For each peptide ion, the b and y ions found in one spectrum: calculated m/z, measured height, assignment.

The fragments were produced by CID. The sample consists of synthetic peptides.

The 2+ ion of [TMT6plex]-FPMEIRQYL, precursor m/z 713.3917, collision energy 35
295.165 (Intensität 1) y2
377.239 (Intensität 42) b1
474.291 (Intensität 2) b2
502.283 (Intensität 22) b6^2
525.276 (Intensität 2) y8^2
566.313 (Intensität 10) b7^2
579.325 (Intensität 6) y4
605.332 (Intensität 9) b3
647.844 (Intensität 13) b8^2
692.409 (Intensität 66) y5
734.374 (Intensität 59) b4
821.452 (Intensität 3) y6
847.459 (Intensität 11) b5
952.492 (Intensität 5) y7
1003.560 (Intensität 3) b6
1049.545 (Intensität 100) y8

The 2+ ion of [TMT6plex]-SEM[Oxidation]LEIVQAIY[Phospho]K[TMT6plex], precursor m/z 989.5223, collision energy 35
317.202 (Intensität 3) b1
376.276 (Intensität 20) y1
446.245 (Intensität 12) b2
593.280 (Intensität 6) b3
619.305 (Intensität 29) y2
636.844 (Intensität 4) y8^2
706.364 (Intensität 8) b4
732.389 (Intensität 21) y3
766.904 (Intensität 2) y10^2
803.427 (Intensität 37) y4
831.425 (Intensität 2) y11^2
835.407 (Intensität 23) b5
931.485 (Intensität 29) y5
948.491 (Intensität 100) b6
1030.554 (Intensität 31) y6
1047.559 (Intensität 25) b7
1143.638 (Intensität 23) y7
1175.618 (Intensität 20) b8
1246.655 (Intensität 14) b9
1272.680 (Intensität 8) y8
1359.739 (Intensität 17) b10
1385.764 (Intensität 7) y9
1532.800 (Intensität 3) y10
1602.769 (Intensität 9) b11

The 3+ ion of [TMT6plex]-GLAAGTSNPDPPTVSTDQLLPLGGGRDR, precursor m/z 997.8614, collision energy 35
591.341 (Intensität 4) y11^2
901.494 (Intensität 3) b8
940.532 (Intensität 100) y9
1113.574 (Intensität 49) b10
1181.675 (Intensität 2) y11
1408.727 (Intensität 1) b13
1810.902 (Intensität 1) b17

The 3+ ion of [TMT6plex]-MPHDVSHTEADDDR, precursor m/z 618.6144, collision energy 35
175.119 (Intensität 3) y1
290.146 (Intensität 37) y2
298.165 (Intensität 3) b3^2
355.678 (Intensität 19) b4^2
361.211 (Intensität 7) b1
405.173 (Intensität 10) y3
448.729 (Intensität 5) b6^2
458.263 (Intensität 2) b2
479.697 (Intensität 10) y8^2
517.258 (Intensität 8) b7^2
520.200 (Intensität 3) y4
523.213 (Intensität 9) y9^2
567.782 (Intensität 8) b8^2
572.747 (Intensität 23) y10^2
591.237 (Intensität 14) y5
595.322 (Intensität 10) b3
630.260 (Intensität 2) y11^2
632.303 (Intensität 6) b9^2
667.822 (Intensität 5) b10^2
710.349 (Intensität 24) b4
720.279 (Intensität 13) y6
725.335 (Intensität 17) b11^2
747.316 (Intensität 9) y13^2
782.849 (Intensität 100) b12^2
809.418 (Intensität 14) b5
821.327 (Intensität 21) y7
840.362 (Intensität 16) b13^2
896.450 (Intensität 9) b6
958.386 (Intensität 4) y8
1033.509 (Intensität 2) b7
1045.418 (Intensität 5) y9

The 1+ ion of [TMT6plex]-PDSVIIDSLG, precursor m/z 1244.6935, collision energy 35
442.250 (Intensität 20) b2
529.282 (Intensität 14) b3
628.350 (Intensität 28) b4
741.434 (Intensität 42) b5
854.518 (Intensität 32) b6
918.478 (Intensität 2) y9
969.545 (Intensität 100) b7
1056.578 (Intensität 41) b8
1169.661 (Intensität 57) b9

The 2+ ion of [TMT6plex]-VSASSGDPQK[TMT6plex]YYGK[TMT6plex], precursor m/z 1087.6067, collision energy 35
329.239 (Intensität 3) b1
376.276 (Intensität 2) y1
416.271 (Intensität 3) b2
433.297 (Intensität 4) y2
487.308 (Intensität 3) b3
574.340 (Intensität 4) b4
596.361 (Intensität 5) y3
661.372 (Intensität 2) b5
671.400 (Intensität 32) y7^2
708.398 (Intensität 1) b10^2
718.393 (Intensität 3) b6
759.424 (Intensität 7) y4
789.930 (Intensität 2) b11^2
800.940 (Intensität 2) y10^2
833.420 (Intensität 96) b7
844.456 (Intensität 2) y11^2
871.462 (Intensität 3) b12^2
879.975 (Intensität 1) y12^2
899.972 (Intensität 2) b13^2
923.491 (Intensität 8) y13^2
930.473 (Intensität 1) b8
1058.532 (Intensität 2) b9
1116.682 (Intensität 5) y5
1341.793 (Intensität 100) y7
1415.789 (Intensität 3) b10
1456.820 (Intensität 1) y8
1513.842 (Intensität 2) y9
1578.853 (Intensität 3) b11
1600.874 (Intensität 2) y10
1687.906 (Intensität 3) y11
1741.916 (Intensität 2) b12
1798.938 (Intensität 1) b13
1845.975 (Intensität 3) y13